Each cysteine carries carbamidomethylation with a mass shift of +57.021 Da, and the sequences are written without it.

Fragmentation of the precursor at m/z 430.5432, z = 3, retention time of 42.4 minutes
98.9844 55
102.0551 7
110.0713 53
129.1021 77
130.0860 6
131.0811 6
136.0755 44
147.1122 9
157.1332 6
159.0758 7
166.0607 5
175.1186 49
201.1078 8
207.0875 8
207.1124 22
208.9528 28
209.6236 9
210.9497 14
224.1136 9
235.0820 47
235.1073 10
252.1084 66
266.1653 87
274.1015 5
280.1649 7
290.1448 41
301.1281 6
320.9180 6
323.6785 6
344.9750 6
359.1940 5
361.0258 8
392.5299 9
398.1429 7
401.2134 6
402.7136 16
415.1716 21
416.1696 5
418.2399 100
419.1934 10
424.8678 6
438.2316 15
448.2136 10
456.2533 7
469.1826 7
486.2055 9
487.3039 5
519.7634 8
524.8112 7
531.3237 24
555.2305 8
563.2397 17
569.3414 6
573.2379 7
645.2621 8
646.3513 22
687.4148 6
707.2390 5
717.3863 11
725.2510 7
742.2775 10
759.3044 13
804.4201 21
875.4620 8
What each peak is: y1 +R at 175.12, y2 +D at 290.14, y3 +K at 418.24, y3²⁺ at 209.62, y4 +I at 531.32, y4²⁺ at 266.17, y5 +D at 646.35, y5²⁺ at 323.68, y6 +A at 717.39, y6²⁺ at 359.19, y7 +S at 804.42, y7²⁺ at 402.71, y8 +A at 875.46, y8²⁺ at 438.23, y9²⁺ +Y at 519.76, y10³⁺ +H at 392.53, b2 +NH at 252.11, b3 +Y at 415.17, b4 +A at 486.21, b5 +S at 573.24, b7 +AD at 759.30, y3-NH3 at 401.21, y3-NH3²⁺ at 201.11, b2-NH3 at 235.08, b3-NH3 at 398.14, b4-NH3 at 469.18, b5-H2O at 555.23, b7-NH3 at 742.28, a2 at 224.11, p-NH3³⁺ at 424.87, int AS-CO at 131.08, int AS at 159.08, int YA-CO at 207.11, int YA at 235.11, int SAD at 274.10, int HY at 301.13, immonium H at 110.07, immonium Y at 136.08
What it could be:
- NHYASADIKDR: fairly high, 90%
Mods: none | Theoretical neutral mass: 1288.6160 Da | Error: -6.4 ppm | Share of listed intensity explained: 71% | Bonds covered: 10 of 10 | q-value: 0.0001

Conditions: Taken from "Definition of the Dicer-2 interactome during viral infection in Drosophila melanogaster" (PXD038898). Source species: Drosophila melanogaster. The study maps in vivo protein partners of Dicer-2 in adult fruit flies by anti-GFP immunoprecipitation and mass spectrometry. Dicer-2 null flies complemented with wild-type, helicase-mutant or RNase III-mutant GFP::Dicer-2 were compared with control lines (wild-type and GFP-expressing) after mock (TRIS) or Drosophila C virus injection, in triplicate. Sample details: material: whole adult flies; extract: anti-GFP immunoprecipitate. Digestion protease: trypsin. Spectra were acquired on Q Exactive.